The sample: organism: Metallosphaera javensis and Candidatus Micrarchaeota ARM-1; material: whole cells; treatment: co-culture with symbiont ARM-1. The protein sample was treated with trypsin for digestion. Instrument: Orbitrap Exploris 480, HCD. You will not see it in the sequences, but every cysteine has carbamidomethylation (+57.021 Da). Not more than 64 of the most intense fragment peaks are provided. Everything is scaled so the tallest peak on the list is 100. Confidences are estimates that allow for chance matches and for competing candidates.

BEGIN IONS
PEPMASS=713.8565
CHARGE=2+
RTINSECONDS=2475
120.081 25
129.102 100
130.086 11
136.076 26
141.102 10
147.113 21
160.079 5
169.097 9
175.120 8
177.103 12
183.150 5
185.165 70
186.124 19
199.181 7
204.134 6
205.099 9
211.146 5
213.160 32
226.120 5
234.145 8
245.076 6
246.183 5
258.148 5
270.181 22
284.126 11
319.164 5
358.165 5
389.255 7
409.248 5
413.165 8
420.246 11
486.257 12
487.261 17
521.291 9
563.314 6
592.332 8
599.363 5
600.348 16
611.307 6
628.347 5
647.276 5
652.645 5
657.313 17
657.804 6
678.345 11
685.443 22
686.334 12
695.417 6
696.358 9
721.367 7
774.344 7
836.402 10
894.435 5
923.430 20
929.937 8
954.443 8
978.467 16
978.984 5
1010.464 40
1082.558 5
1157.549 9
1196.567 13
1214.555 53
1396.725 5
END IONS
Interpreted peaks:
120.081	immonium F
129.102	y1-H2O+
130.086	y1-NH3+
147.113	y1+
177.103	internal GF-CO
185.165	a2+
205.099	internal GF
213.160	b2+
234.145	y2+
245.076	internal DE
270.181	b3+
420.246	y4+
521.291	y5+
592.332	y6+
721.367	y7+
836.402	y8+
923.430	y9+
1010.464	y10+
1214.555	y12+
Rank 1: VLGFSSDEATSVSK, very strong
Mods: none; Chemical formula: C61H99N15O24; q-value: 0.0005; Precursor neutral mass: 1425.698 Da